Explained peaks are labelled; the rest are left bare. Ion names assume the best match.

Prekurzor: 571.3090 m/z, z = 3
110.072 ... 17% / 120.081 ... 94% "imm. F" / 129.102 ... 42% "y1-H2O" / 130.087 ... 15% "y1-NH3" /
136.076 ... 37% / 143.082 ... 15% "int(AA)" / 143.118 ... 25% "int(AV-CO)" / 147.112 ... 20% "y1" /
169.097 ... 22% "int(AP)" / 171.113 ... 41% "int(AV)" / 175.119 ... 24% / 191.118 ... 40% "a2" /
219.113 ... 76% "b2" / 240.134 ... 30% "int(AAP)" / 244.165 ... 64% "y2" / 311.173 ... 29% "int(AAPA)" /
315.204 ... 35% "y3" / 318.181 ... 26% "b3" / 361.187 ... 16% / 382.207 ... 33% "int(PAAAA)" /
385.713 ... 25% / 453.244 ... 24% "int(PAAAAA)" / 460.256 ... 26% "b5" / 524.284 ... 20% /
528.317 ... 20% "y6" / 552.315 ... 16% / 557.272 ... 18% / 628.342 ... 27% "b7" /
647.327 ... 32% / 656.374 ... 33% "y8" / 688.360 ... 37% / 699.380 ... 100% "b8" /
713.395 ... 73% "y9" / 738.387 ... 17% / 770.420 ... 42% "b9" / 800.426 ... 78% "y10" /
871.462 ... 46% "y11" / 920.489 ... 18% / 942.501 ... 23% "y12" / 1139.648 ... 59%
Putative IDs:
- FAVAAPAAAAASGGAAAAAPK (confidence 99%)
Modifications: none
Chemical formula: C76H122N22O23
Calculated mass: 1710.9053 Da
Cleavages seen: 14 of 20
Source protein: 60S acidic ribosomal protein P0 (LOC104583534, I1I0P9)
Location: 278-298
Organism: Brachypodium distachyon
Neutral mass: 1710.905 Da
Order not shown by the fragments: F1-A2, P6-A7, G14-A15

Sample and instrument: Biological source: Brachypodium distachyon. Sample conditions: material: leaf; health: healthy; extract: co-immunoprecipitation eluate, in-gel trypsin digest. Cleaved with trypsin. Recorded on Q Exactive HF. Peaks come from MaxQuant's processed lists, in which most multiply charged fragments are given as 1+.